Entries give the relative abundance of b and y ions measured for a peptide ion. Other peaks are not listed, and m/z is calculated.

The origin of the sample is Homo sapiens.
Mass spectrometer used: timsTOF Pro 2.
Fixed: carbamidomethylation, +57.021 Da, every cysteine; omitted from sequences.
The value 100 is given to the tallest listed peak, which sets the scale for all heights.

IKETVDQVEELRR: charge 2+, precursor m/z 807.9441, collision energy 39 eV
331.220 44 y2
371.229 92 b3
444.304 74 y3
573.347 73 y4
686.372 100 b6
702.389 89 y5
929.516 32 y7
1042.542 64 b9
1440.769 36 b12
1501.797 32 y12

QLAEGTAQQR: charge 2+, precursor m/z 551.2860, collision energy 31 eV
303.178 12 y2
313.187 19 b3
431.236 15 y3
442.230 9 b4
502.273 9 y4
603.321 22 y5
660.342 100 y6
789.385 22 y7
860.422 55 y8
973.506 18 y9

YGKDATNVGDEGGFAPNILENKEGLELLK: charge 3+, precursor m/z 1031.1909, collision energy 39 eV
373.281 59 y3
502.324 14 y4
535.251 38 b5
615.408 41 y5
636.299 56 b6
643.372 39 y11 2+
672.429 26 y6
706.310 25 b14 2+
805.462 77 y14 2+
929.567 70 y8
960.460 75 b19 2+
971.536 80 y18 2+
1021.458 34 b10
1036.057 25 y19 2+
1093.571 100 y20 2+
1122.081 25 y21 2+
1171.616 15 y22 2+
1172.652 30 y10
1207.523 54 b12
1228.637 94 y23 2+
1239.083 52 b24 2+
1285.736 25 y11
1360.146 34 b26 2+
1411.612 88 b14
1482.650 55 b15
1609.916 55 y14

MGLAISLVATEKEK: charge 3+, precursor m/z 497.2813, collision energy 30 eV
302.153 67 b3
404.250 15 y3
533.293 100 y4
634.341 15 y5
705.378 30 y6
804.446 13 y7

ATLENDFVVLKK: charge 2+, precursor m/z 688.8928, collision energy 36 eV
275.208 87 y2
286.176 13 b3
388.292 41 y3
487.360 100 y4
529.262 100 b5
586.429 34 y5
733.497 79 y6
848.524 42 y7
962.567 97 y8
1091.609 84 y9
1204.694 38 y10

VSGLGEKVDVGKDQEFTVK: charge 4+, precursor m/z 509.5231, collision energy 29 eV
246.181 65 y2
347.229 36 y3
414.235 53 b5
433.716 76 y7 2+
494.297 14 y4
497.764 85 y8 2+
521.282 53 b11 2+
526.275 53 y9 2+
575.809 100 y10 2+
623.340 97 y5
633.322 70 y11 2+
671.372 35 b7
682.856 41 y12 2+
751.398 80 y6
770.441 65 b8
839.936 38 y15 2+
866.425 97 y7
885.468 78 b9
994.520 45 y8
1051.542 28 y9
1150.610 28 y10
1265.637 30 y11

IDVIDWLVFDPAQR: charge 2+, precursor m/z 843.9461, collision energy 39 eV
328.187 37 b3
441.271 10 b4
471.267 100 y4
556.298 45 b5
586.294 88 y5
733.363 35 y6
742.377 60 b6
832.431 73 y7
855.461 30 b7
945.515 36 y8
954.529 33 b8
1131.595 19 y9
1246.621 10 y10
1359.706 8 y11

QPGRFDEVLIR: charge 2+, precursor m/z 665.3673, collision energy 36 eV
401.287 25 y3
500.355 53 y4
629.398 87 y5
701.337 11 b6
744.425 100 y6
830.379 24 b7
891.493 10 y7
929.448 37 b8
1042.532 27 b9
1104.616 12 y9
1155.616 21 b10

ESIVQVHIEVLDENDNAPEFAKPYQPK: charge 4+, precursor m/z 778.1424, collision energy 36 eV
244.166 44 y2
330.166 34 b3
489.774 24 y8 2+
602.822 86 y10 2+
632.340 100 y5
638.340 52 y11 2+
681.867 50 b12 2+
695.362 55 y12 2+
752.875 87 y13 2+
760.435 47 y6
809.897 80 y14 2+
831.472 39 y7
860.923 37 b15 2+
874.418 53 y15 2+
906.504 12 b8
931.931 34 y16 2+
978.541 8 y8
988.473 9 y17 2+
1035.547 34 b9
1038.008 10 y18 2+
1102.529 26 y19 2+
1134.615 57 b10
1159.071 17 y20 2+
1204.636 53 y10
1247.699 24 b11